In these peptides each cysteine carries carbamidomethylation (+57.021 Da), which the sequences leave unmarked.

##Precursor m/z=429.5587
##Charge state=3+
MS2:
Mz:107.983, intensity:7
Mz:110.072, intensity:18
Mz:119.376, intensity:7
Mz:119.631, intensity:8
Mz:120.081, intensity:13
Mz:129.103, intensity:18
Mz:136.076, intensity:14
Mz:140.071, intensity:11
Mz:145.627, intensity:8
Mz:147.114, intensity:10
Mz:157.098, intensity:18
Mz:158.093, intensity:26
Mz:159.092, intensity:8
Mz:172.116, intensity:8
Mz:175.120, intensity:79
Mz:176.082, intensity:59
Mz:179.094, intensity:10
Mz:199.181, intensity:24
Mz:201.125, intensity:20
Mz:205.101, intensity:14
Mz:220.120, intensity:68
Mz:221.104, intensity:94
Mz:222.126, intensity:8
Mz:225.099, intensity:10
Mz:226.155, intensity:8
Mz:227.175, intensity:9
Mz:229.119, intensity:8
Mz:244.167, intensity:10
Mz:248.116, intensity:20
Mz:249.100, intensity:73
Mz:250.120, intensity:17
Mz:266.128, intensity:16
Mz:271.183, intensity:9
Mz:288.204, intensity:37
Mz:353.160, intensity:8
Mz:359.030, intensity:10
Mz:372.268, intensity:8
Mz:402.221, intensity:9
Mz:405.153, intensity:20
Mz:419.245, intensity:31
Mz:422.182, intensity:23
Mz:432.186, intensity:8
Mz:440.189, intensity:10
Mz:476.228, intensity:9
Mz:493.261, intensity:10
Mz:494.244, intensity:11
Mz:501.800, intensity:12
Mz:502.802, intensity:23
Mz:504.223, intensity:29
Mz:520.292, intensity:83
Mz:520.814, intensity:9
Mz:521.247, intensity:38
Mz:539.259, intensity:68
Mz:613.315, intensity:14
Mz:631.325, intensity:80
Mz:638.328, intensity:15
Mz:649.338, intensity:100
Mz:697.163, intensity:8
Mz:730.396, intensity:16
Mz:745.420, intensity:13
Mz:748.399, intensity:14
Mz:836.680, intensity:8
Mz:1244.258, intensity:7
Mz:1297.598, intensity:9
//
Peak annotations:
175.120	y(1)
288.204	y(2)
419.245	y(3)
520.292	y(4)
649.338	y(5)
748.399	y(6)
266.128	b(2)
353.160	b(3)
440.189	b(4)
539.259	b(5)
638.328	b(6)
158.093	y(1)-NH3
402.221	y(3)-NH3
631.325	y(5)-H2O
730.396	y(6)-H2O
248.116	b(2)-H2O
249.100	b(2)-NH3
422.182	b(4)-H2O
521.247	b(5)-H2O
201.125	internal VE-CO
225.099	internal HS
229.119	internal VE
110.072	Imm-H
First choice: QHSSVVETMLR
Match probability: 0.99
Mods: none; Elemental formula: C53H91N17O18S; Calculated monoisotopic mass: 1285.6449 Da; Error: +7.3 ppm; Matched intensity: 55%; Protein's organism: Mytilus galloprovincialis; Observed mass: 1285.654 Da; Residues whose order the peaks leave open: Q1-H2

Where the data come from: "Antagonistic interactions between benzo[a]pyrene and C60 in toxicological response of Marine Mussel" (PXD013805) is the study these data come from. Derived from Mytilus galloprovincialis. The sample: material: digestive gland. For digestion, trypsin was used. The spectra were recorded on LTQ Orbitrap Velos.